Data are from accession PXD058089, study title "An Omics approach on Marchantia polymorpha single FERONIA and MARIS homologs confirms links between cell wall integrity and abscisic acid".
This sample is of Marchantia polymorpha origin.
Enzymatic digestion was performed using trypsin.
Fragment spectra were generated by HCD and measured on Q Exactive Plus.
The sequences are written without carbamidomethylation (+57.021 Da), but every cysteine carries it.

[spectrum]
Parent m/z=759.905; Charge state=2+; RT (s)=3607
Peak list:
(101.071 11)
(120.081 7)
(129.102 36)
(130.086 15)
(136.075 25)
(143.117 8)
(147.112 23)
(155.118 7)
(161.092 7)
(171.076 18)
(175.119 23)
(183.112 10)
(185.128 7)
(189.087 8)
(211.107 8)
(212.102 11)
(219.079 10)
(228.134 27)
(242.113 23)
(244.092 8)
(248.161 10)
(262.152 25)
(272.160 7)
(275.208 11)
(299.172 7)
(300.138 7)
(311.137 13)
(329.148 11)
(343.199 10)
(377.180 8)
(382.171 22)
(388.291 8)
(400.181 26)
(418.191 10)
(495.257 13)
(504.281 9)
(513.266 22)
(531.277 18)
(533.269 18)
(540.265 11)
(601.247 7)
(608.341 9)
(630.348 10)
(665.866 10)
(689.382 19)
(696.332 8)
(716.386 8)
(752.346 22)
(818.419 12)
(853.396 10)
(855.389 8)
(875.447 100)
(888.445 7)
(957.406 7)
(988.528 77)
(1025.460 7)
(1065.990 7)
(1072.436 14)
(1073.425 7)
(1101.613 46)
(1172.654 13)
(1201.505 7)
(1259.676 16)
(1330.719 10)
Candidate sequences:
1) STASALLGEGEDLKK (99%)
PTMs: none | Backbone bonds with an ion: 12 of 14 | Protein match: ACT domain-containing protein (AXG93_3491s1010, A0A176VPN1) | Neutral mass: 1517.795 Da | Order not fixed by the main ion series: G10-D12
Annotated peaks: 129.102 (y1-18), 130.086 (y1-17), 147.112 (y1), 161.092 (a2), 171.076 (b2-18), 185.128 (AL internal), 189.087 (b2), 242.113 (b3-18), 244.092 (GEG internal), 272.160 (SAL internal), 275.208 (y2), 329.148 (b4-18), 343.199 (ASAL internal), 388.291 (y3), 400.181 (b5-18), 418.191 (b5), 513.266 (b6-18), 531.277 (b6), 630.348 (y12^2), 665.866 (y13^2), 689.382 (y6), 716.386 (y14^2), 818.419 (y7), 875.447 (y8), 988.528 (y9), 1101.613 (y10), 1172.654 (y11), 1259.676 (y12), 1330.719 (y13)